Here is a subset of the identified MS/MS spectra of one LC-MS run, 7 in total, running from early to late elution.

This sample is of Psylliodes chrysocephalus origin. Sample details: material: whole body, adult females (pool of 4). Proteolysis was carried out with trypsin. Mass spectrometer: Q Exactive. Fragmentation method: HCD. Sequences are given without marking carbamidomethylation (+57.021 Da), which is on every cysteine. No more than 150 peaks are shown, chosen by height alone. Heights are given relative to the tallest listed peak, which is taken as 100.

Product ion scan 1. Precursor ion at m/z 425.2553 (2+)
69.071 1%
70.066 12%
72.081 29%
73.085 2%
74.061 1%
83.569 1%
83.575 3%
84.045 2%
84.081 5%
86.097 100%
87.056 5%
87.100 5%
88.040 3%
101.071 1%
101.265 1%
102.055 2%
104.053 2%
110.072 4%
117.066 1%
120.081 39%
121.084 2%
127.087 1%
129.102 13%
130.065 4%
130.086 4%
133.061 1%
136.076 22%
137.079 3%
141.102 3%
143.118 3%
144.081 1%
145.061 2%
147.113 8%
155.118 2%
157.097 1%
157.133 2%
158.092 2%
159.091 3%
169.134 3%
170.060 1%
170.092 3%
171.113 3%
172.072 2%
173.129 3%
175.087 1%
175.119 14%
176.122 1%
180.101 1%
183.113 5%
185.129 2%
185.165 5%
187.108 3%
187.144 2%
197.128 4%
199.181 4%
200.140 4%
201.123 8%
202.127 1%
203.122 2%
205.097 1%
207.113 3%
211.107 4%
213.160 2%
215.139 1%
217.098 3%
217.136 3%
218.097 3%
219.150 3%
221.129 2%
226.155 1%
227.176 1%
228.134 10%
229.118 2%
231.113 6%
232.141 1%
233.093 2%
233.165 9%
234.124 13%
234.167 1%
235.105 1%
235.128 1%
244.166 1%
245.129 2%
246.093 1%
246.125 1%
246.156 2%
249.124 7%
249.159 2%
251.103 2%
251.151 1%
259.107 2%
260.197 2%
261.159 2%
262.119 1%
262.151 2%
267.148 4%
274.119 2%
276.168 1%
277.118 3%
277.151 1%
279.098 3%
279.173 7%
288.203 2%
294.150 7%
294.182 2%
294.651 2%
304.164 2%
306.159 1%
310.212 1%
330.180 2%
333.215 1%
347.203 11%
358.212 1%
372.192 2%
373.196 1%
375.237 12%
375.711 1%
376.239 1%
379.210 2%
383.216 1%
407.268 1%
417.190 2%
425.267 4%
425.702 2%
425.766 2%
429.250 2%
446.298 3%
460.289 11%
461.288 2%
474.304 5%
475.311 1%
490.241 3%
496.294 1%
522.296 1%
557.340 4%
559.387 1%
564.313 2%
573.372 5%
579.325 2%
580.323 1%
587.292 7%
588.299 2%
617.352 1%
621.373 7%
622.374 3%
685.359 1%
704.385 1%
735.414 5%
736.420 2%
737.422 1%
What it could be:
* INFVLSR picked at isotope +1 | good, 90%
Modifications: none
Chemical formula: C39H65N11O10
Bonds covered: 6 of 6
Peak annotations: 86.10 imm L/I, 120.08 imm F, 72.08 imm V, 175.12 y1, 234.12 internal-NF-CO, 375.24 y3, 228.13 b2, 201.12 internal-LS, 621.37 y5, 87.06 imm N, 185.17 internal-VL-CO, 87.10 imm L/I isotope, 474.30 y4, 183.11 internal-LS-H2O, 735.41 y6, 211.11 b2-NH3, 200.14 a2, 173.13 internal-LS-CO, 622.37 y5 isotope, 262.15 y2, 121.08 imm F isotope, 213.16 internal-VL, 736.42 y6 isotope, 158.09 y1-NH3, 73.09 imm V isotope, 235.13 internal-NF-CO isotope, 376.24 y3 isotope, 262.12 internal-NF, 475.31 y4 isotope, 202.13 internal-LS isotope, 737.42 y6 2nd isotope, 358.21 y3-NH3, 176.12 y1 isotope

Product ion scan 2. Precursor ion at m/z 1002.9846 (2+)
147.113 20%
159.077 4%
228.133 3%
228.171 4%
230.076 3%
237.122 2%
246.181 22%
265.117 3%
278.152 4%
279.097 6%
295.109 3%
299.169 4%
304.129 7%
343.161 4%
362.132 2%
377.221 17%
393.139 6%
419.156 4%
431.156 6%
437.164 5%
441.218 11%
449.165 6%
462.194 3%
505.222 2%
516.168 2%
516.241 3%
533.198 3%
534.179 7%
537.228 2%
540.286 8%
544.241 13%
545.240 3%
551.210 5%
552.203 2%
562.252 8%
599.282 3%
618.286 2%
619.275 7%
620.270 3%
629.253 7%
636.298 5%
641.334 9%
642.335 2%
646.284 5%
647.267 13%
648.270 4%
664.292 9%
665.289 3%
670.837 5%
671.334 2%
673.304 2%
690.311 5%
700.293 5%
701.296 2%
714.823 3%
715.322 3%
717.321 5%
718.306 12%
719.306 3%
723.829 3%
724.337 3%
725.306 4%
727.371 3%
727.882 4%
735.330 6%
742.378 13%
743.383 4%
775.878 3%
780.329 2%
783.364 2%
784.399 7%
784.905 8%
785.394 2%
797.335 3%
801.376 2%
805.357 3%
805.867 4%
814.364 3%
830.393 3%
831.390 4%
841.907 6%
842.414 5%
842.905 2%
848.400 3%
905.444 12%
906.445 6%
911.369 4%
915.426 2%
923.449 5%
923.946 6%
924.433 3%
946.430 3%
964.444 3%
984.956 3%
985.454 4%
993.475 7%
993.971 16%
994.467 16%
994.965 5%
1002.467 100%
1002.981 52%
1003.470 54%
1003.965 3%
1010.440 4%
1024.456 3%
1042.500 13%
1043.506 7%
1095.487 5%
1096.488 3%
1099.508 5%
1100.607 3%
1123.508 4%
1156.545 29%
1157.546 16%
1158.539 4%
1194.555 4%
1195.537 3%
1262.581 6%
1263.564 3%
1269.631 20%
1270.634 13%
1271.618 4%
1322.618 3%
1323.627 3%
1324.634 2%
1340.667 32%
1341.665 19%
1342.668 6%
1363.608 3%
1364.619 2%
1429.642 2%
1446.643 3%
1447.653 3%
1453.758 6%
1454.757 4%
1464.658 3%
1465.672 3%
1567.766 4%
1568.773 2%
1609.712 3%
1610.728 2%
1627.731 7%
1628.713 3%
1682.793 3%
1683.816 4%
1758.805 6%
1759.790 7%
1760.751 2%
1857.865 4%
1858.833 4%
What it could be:
* GTYDNLAINHYTTYMVK picked at isotope +1 | firm, 99%
Modifications: none
Chemical formula: C90H134N22O28S
Bonds covered: 15 of 16
Peak annotations: 1340.67 y11, 1156.55 y9, 246.18 y2, 1269.63 y10, 147.11 y1, 1341.67 y11 isotope, 377.22 y3, 993.97 precursor-NH3²⁺, 1157.55 y9 isotope, 994.47 precursor-NH3²⁺ isotope, 1042.50 y8, 1270.63 y10 isotope, 647.27 b6-NH3, 742.38 y6, 905.44 y7, 718.31 b7-NH3, 664.29 b6, 641.33 y5, 784.91 y13²⁺ isotope, 540.29 y4, 534.18 b5-NH3, 304.13 b3-H2O, 993.48 precursor-H2O²⁺, 1627.73 b14, 784.40 y13²⁺, 1043.51 y8 isotope, 1342.67 y11 2nd isotope, 393.14 internal-YDN, 1453.76 y12, 1758.81 b15, 279.10 internal-YD, 735.33 b7, 841.91 y14²⁺, 1262.58 b11, 906.45 y7 isotope, 923.95 y15²⁺ isotope, 717.32 b7-H2O, 437.16 b4, 842.41 y14²⁺ isotope, 994.97 precursor-NH3²⁺ 2nd isotope, 646.28 b6-H2O, 551.21 b5, 670.84 y11²⁺, 923.45 y15²⁺, 1099.51 b10, 636.30 a6, 743.38 y6 isotope, 831.39 b8-NH3, 648.27 b6-NH3 isotope, 159.08 b2, 343.16 internal-DNL, 805.87 b14-NH3²⁺, 228.17 y2-H2O, 419.16 b4-H2O, 1454.76 y12 isotope, 1857.87 b16, 299.17 internal-NLA, 1609.71 b14-H2O, 1446.64 b13-H2O, 1682.79 y14, 814.36 b14²⁺, 727.37 y12²⁺, 723.83 b13-H2O²⁺, 1447.65 b13-H2O isotope, 805.36 b14-H2O²⁺, 265.12 internal-TY, 1363.61 b12, 775.88 y13-NH3²⁺, 1465.67 b13 isotope, 830.39 b8-H2O, 230.08 internal-DN, 533.20 b5-H2O, 1464.66 b13, 719.31 b7-NH3 isotope, 228.13 internal-NL, 848.40 b8, 724.34 b13-H2O²⁺ isotope, 295.11 internal-YM, 1323.63 y11-NH3, 673.30 b12-H2O²⁺, 1364.62 b12 isotope, 671.33 y11²⁺ isotope, 1610.73 b14-H2O isotope, 642.34 y5 isotope, 237.12 internal-TY-CO, 1324.63 y11-NH3 isotope

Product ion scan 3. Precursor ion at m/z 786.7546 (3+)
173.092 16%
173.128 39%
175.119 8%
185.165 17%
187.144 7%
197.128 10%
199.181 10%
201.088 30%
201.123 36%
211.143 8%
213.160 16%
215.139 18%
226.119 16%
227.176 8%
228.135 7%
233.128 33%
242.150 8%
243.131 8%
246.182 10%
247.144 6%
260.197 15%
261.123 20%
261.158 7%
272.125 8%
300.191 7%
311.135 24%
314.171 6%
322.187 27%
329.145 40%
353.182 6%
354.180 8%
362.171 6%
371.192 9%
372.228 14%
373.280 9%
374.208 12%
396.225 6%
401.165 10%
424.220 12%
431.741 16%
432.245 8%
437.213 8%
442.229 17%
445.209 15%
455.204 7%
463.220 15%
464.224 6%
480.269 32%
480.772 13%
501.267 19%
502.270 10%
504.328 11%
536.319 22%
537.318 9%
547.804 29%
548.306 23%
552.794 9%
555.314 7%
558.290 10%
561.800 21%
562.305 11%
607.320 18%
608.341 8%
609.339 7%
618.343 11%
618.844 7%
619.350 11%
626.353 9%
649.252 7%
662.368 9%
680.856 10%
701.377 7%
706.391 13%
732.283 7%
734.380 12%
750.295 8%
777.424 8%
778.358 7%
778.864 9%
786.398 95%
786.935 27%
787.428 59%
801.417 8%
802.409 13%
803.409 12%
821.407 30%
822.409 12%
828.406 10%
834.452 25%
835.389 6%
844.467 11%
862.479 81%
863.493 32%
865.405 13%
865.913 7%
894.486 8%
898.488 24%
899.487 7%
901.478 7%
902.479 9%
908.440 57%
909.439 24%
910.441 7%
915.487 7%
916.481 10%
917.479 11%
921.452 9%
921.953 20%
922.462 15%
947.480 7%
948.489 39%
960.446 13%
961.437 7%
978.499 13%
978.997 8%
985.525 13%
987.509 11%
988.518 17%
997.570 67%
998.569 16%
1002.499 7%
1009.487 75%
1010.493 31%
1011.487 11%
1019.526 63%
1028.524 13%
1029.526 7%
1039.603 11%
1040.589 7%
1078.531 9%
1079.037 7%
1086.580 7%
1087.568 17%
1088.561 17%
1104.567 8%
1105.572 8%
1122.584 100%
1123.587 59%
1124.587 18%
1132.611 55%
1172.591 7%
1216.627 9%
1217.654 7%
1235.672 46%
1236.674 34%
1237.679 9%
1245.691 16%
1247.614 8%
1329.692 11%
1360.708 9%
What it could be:
* SIVVHPTQPYILTSSDDMLIK picked at isotope +1 | firm, 99%
Modifications: none
Chemical formula: C106H173N25O33S
Bonds covered: 14 of 20
Peak annotations: 1122.58 b10, 862.48 b8, 1009.49 y9, 1123.59 b10 isotope, 908.44 y8, 1235.67 b11, 173.13 a2, 201.12 b2, 1236.67 b11 isotope, 480.27 b9²⁺, 1010.49 y9 isotope, 821.41 y7, 909.44 y8 isotope, 536.32 b5, 561.80 b10²⁺, 1124.59 b10 2nd isotope, 431.74 b8²⁺, 260.20 y2, 480.77 b9²⁺ isotope, 822.41 y7 isotope, 374.21 internal-PYI, 734.38 y6, 424.22 internal-PTQP, 619.35 y5, 844.47 b8-H2O, 562.31 b10²⁺ isotope, 618.34 b11²⁺, 502.27 internal-QPYI, 552.79 b10-H2O²⁺, 1237.68 b11 2nd isotope, 373.28 y3, 537.32 b5 isotope, 432.25 b8²⁺ isotope, 300.19 b3, 910.44 y8 2nd isotope, 187.14 y3²⁺, 618.84 b11²⁺ isotope, 464.22 internal-HPTQ

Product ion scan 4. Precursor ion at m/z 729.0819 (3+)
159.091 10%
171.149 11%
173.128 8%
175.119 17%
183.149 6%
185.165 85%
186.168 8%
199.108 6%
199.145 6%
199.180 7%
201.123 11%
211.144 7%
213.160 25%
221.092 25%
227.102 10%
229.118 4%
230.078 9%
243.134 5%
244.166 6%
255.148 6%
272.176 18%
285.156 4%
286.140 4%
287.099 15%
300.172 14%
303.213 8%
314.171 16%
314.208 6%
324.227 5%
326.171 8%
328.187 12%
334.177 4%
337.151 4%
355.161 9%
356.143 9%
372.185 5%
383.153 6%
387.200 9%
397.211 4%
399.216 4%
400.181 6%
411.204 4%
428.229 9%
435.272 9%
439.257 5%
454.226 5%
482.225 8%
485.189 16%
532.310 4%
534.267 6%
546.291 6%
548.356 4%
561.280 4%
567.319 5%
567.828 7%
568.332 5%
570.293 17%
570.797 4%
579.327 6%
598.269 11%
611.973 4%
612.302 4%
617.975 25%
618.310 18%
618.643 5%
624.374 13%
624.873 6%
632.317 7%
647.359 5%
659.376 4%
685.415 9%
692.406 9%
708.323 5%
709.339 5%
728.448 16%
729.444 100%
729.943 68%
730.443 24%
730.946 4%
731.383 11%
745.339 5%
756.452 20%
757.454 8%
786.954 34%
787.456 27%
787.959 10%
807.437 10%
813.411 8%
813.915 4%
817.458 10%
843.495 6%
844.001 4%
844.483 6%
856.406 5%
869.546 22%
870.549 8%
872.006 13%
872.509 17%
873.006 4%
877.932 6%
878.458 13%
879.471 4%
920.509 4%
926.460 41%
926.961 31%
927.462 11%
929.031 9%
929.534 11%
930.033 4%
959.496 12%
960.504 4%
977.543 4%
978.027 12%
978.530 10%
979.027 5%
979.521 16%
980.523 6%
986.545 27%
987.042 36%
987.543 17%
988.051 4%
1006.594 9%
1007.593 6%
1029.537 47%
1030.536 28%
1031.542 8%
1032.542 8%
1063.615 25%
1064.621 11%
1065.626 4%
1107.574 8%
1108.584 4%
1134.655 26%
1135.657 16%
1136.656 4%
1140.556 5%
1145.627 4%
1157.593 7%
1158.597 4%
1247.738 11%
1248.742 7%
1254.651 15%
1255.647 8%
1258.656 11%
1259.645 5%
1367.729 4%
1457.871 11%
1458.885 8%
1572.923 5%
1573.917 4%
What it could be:
* LVDNGIDPLLAGHIAHLFIR picked at isotope +1 | firm, 99%
Modifications: none
Chemical formula: C101H162N28O26
Bonds covered: 15 of 19
Peak annotations: 185.17 a2, 987.04 y18²⁺ isotope, 786.95 y14²⁺, 986.55 y18²⁺, 787.46 y14²⁺ isotope, 1134.66 y10, 213.16 b2, 1063.62 y9, 756.45 y6, 987.54 y18²⁺ 2nd isotope, 175.12 y1, 872.51 y16²⁺ isotope, 1135.66 y10 isotope, 287.10 internal-DNG, 624.37 y11²⁺, 872.01 y16²⁺, 978.03 y18-NH3²⁺, 328.19 b3, 1247.74 y11, 1064.62 y9 isotope, 1457.87 y13, 929.53 y17²⁺ isotope, 787.96 y14²⁺ 2nd isotope, 978.53 y18-NH3²⁺ isotope, 685.42 y5, 929.03 y17²⁺, 435.27 y3, 1006.59 y8, 757.45 y6 isotope, 1458.89 y13 isotope, 482.23 b5-NH3, 186.17 a2 isotope, 326.17 internal-IDP, 1248.74 y11 isotope, 567.83 y10²⁺, 624.87 y11²⁺ isotope, 843.50 y15²⁺, 400.18 internal-DNGI, 1007.59 y8 isotope, 568.33 y10²⁺ isotope, 324.23 internal-PLL, 979.03 y18-NH3²⁺ 2nd isotope, 439.26 internal-IDPL, 844.00 y15²⁺ isotope, 1136.66 y10 2nd isotope, 873.01 y16²⁺ 2nd isotope, 548.36 y4, 930.03 y17²⁺ 2nd isotope, 977.54 y18-H2O²⁺, 286.14 internal-GID, 532.31 y9²⁺, 988.05 y18²⁺ 3rd isotope, 285.16 internal-NGI, 920.51 y17-NH3²⁺, 1065.63 y9 2nd isotope

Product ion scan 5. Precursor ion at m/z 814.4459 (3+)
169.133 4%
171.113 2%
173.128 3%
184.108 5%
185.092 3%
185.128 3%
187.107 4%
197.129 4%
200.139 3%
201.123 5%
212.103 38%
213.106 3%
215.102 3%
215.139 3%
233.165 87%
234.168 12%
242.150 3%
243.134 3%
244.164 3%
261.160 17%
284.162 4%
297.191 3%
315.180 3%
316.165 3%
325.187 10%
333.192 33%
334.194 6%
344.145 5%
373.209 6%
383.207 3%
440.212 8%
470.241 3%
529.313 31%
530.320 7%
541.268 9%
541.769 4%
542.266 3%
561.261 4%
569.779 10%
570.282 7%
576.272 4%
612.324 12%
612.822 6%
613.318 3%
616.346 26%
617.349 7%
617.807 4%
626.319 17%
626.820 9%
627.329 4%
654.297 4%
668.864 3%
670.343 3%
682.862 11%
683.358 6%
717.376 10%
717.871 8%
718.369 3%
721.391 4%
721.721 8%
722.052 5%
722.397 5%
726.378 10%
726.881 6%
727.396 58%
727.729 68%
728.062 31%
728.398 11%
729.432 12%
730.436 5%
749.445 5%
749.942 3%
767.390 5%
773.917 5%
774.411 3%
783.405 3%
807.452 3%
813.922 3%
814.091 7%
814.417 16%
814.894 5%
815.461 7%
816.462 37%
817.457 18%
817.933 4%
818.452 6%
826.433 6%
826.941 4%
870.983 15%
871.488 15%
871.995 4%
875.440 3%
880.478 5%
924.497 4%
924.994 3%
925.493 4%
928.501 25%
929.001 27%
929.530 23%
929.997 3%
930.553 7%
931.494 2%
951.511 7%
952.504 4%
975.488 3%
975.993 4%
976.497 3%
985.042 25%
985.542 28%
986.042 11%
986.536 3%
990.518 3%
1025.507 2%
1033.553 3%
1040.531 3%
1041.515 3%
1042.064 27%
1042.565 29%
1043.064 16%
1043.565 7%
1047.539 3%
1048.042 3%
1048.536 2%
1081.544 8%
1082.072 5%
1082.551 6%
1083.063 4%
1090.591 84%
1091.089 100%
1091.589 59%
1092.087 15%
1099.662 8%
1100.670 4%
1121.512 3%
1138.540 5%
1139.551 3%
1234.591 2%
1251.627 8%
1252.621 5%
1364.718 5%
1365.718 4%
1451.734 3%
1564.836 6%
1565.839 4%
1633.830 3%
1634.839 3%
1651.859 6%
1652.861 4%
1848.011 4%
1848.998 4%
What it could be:
* FIPNIDQDRLEGLLSISPVWK picked at isotope +1 | firm, 99%
Modifications: none
Chemical formula: C113H178N28O32
Bonds covered: 12 of 20
Peak annotations: 1091.09 y19²⁺ isotope, 233.17 a2, 1090.59 y19²⁺, 727.73 y19³⁺ isotope, 1091.59 y19²⁺ 2nd isotope, 727.40 y19³⁺, 212.10 internal-PN, 816.46 y7, 333.19 y2, 529.31 y4, 728.06 y19³⁺ 2nd isotope, 1042.57 y18²⁺ isotope, 985.54 y17²⁺ isotope, 1042.06 y18²⁺, 929.00 y16²⁺ isotope, 616.35 y5, 985.04 y17²⁺, 928.50 y16²⁺, 261.16 b2, 1043.06 y18²⁺ 2nd isotope, 1092.09 y19²⁺ 3rd isotope, 870.98 y15²⁺, 871.49 y15²⁺ isotope, 234.17 a2 isotope, 729.43 y6, 728.40 y19³⁺ 3rd isotope, 986.04 y17²⁺ 2nd isotope, 325.19 internal-IPN, 1081.54 b9-H2O, 440.21 internal-PNID, 1099.66 y10, 617.35 y5 isotope, 530.32 y4 isotope, 1043.57 y18²⁺ 3rd isotope, 1082.55 b9-H2O isotope, 334.19 y2 isotope, 184.11 internal-PN-CO, 1082.07 y19-NH3²⁺, 730.44 y6 isotope, 749.45 y13²⁺, 201.12 internal-LS, 197.13 internal-PV, 872.00 y15²⁺ 2nd isotope, 284.16 internal-SPV, 1100.67 y10 isotope, 169.13 internal-PV-CO, 173.13 internal-LS-CO, 185.09 internal-SP, 213.11 internal-PN isotope, 316.17 y2-NH3, 383.21 internal-PVW, 243.13 internal-LE, 986.54 y17²⁺ 3rd isotope, 1033.55 y18-NH3²⁺, 315.18 y2-H2O, 749.94 y13²⁺ isotope, 215.14 internal-LE-CO, 470.24 internal-SPVW, 171.11 internal-GL

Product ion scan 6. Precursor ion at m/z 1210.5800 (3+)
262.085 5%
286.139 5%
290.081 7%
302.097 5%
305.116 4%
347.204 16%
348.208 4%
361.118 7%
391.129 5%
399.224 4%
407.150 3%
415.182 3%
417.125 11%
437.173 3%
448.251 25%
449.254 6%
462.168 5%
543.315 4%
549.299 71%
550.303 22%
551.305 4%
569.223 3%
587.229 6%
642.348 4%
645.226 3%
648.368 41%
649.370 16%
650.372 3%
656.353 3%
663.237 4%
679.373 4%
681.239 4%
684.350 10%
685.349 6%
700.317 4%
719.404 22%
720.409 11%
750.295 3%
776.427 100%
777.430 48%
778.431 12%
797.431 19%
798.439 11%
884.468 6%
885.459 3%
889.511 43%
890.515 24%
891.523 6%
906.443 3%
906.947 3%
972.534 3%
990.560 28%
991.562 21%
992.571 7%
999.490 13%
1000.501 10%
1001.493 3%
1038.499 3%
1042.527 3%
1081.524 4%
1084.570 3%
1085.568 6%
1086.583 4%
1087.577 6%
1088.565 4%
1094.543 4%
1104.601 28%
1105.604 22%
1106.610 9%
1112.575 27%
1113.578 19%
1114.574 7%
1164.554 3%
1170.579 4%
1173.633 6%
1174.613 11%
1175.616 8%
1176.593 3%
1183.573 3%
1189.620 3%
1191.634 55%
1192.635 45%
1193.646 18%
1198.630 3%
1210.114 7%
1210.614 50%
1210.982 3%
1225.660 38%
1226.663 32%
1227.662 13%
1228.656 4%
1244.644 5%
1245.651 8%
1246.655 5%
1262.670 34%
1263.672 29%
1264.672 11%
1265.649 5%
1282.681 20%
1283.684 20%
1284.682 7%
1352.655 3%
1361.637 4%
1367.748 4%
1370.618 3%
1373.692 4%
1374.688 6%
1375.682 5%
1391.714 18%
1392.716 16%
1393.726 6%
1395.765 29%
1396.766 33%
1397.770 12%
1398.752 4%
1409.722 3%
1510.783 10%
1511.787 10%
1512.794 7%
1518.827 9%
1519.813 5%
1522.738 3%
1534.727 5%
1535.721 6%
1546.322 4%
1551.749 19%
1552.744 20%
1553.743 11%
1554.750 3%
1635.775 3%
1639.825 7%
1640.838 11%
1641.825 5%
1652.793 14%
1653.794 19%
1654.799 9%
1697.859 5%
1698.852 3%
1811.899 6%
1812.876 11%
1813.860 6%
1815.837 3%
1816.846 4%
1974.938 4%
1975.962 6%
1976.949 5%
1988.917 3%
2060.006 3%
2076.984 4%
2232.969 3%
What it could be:
* GGTAFLHISDLLGIDEGDYTCEASNTLGAVTTTAR picked at isotope +3 | firm, 99%
Modifications: only the fixed ones
Chemical formula: C154H244N42O57S
Bonds covered: 25 of 34
Peak annotations: 776.43 y8, 549.30 y5, 1191.63 y12, 777.43 y8 isotope, 1192.64 y12 isotope, 889.51 y9, 648.37 y6, 1225.66 b12, 1262.67 y13, 1396.77 b14 isotope, 1226.66 b12 isotope, 1263.67 y13 isotope, 1395.77 b14, 990.56 y10, 1104.60 y11, 1112.58 b11, 448.25 y4, 890.52 y9 isotope, 1105.60 y11 isotope, 550.30 y5 isotope, 719.40 y7, 991.56 y10 isotope, 1552.74 y15 isotope, 1282.68 b13, 1283.68 b13 isotope, 1653.79 y16 isotope, 1113.58 b11 isotope, 1551.75 y15, 797.43 b8, 1391.71 y14, 1193.65 y12 2nd isotope, 649.37 y6 isotope, 1392.72 y14 isotope, 347.20 y3, 1652.79 y16, 999.49 b10, 1227.66 b12 2nd isotope, 1397.77 b14 2nd isotope, 778.43 y8 2nd isotope, 1640.84 b16 isotope, 798.44 b8 isotope, 1174.61 y12-NH3, 1553.74 y15 2nd isotope, 1264.67 y13 2nd isotope, 417.13 internal-DEGD, 720.41 y7 isotope, 1000.50 b10 isotope, 684.35 b7, 1511.79 b15 isotope, 1510.78 b15, 1654.80 y16 2nd isotope, 1106.61 y11 2nd isotope, 1175.62 y12-NH3 isotope, 1245.65 y13-NH3, 361.12 internal-CEA, 1512.79 b15 2nd isotope, 290.08 internal-CE, 1639.83 b16, 1284.68 b13 2nd isotope, 992.57 y10 2nd isotope, 1114.57 b11 2nd isotope, 884.47 b9, 1087.58 y11-NH3, 449.25 y4 isotope, 1393.73 y14 2nd isotope, 1374.69 y14-NH3, 891.52 y9 2nd isotope, 685.35 b7 isotope, 1813.86 precursor²⁺, 1173.63 y12-H2O, 1535.72 y15-NH3 isotope, 262.09 internal-TC, 1246.66 y13-NH3 isotope, 302.10 internal-DEG, 286.14 internal-GID, 391.13 internal-TCE, 462.17 internal-TCEA, 1375.68 y14-NH3 isotope, 1534.73 y15-NH3, 551.31 y5 2nd isotope, 1974.94 b19, 348.21 y3 isotope, 399.22 internal-DLLG, 1228.66 b12 3rd isotope, 1373.69 y14-H2O, 906.95 b18²⁺ isotope, 415.18 internal-GIDE, 656.35 a7, 906.44 b18²⁺, 1635.78 y16-NH3, 650.37 y6 2nd isotope, 1038.50 b20²⁺, 1554.75 y15 3rd isotope

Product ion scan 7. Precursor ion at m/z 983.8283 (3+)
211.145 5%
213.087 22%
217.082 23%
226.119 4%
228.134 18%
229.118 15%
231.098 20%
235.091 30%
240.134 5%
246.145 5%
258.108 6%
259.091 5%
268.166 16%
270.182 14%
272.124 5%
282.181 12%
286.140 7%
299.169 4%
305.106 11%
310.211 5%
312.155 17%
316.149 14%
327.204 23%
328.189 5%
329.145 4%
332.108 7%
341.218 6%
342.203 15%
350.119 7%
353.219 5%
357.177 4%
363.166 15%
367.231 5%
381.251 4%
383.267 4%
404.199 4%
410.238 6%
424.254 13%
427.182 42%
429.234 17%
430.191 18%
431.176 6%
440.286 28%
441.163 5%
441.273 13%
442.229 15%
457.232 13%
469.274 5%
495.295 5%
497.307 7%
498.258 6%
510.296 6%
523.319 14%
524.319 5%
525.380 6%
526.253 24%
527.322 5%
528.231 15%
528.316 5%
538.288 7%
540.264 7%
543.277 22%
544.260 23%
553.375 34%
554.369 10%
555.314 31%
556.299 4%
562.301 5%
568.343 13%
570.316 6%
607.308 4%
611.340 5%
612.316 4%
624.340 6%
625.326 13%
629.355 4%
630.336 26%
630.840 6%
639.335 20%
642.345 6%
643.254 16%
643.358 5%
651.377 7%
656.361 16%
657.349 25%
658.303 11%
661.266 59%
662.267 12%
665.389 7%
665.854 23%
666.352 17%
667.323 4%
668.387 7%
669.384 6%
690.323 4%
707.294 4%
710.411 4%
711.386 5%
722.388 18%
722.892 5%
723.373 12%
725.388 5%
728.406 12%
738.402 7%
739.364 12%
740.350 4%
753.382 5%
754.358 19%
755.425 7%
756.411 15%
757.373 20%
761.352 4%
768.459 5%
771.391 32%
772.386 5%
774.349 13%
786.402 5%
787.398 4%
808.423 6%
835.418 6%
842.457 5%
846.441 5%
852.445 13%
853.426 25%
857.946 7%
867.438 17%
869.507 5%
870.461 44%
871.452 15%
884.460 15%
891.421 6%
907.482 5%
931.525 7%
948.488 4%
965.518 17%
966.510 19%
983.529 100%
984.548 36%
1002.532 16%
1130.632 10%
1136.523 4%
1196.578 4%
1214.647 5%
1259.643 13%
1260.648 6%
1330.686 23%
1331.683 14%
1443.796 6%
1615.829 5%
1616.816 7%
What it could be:
* VGIIGISQYAQEALGDVVYAQLPDVDTD | good, 90%
Modifications: none
Chemical formula: C131H205N31O46
Bonds covered: 16 of 27
Peak annotations: 661.27 y6, 427.18 internal-PDVD, 553.38 b6, 235.09 y2, 440.29 b5, 1330.69 b13, 217.08 y2-H2O, 312.16 internal-PDV, 643.25 y6-H2O, 363.17 internal-QYA, 528.23 internal-PDVDT, 442.23 internal-QEAL, 316.15 internal-VDT, 270.18 b3, 1331.68 b13 isotope, 774.35 y7, 1259.64 b12, 662.27 y6 isotope, 1130.63 b11, 332.11 y3-H2O, 350.12 y3, 931.53 b9, 286.14 internal-LGD, 1443.80 b14, 1260.65 b12 isotope, 341.22 internal-GIIG, 431.18 y4-H2O, 410.24 internal-AQLP, 1615.83 b16, 272.12 internal-GDV, 768.46 b8, 329.15 internal-AQE, 383.27 b4, 357.18 internal-ALGD, 1136.52 y10